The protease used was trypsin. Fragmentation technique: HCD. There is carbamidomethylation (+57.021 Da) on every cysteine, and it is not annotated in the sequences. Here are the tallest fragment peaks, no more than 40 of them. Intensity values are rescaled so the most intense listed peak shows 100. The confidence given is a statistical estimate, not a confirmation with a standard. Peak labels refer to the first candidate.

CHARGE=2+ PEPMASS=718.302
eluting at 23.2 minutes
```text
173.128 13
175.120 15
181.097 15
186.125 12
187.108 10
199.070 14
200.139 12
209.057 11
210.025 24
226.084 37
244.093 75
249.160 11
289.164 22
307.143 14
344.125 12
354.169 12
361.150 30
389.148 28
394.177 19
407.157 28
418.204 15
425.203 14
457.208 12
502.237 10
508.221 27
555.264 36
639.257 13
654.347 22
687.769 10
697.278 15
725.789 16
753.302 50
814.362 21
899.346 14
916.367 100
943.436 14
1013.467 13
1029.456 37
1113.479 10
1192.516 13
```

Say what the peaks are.
307.143 y2 +CK, 394.177 y3 +S, 508.221 y4 +N, 639.257 y5 +M, 753.302 y6 +N, 916.367 y7 +Y, 1029.456 y8 +L, 1192.516 y9 +Y, 244.093 b2 +EN, 407.157 b3 +Y, 899.346 y7-NH3, 226.084 b2-H2O, 389.148 b3-H2O, 502.237 b4-H2O

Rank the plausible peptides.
{"ENYLYNMNSCK": "firm"}

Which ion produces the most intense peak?
mz=916.367; ion=y7; description=the last 7 residues (YNMNSCK), charge 1+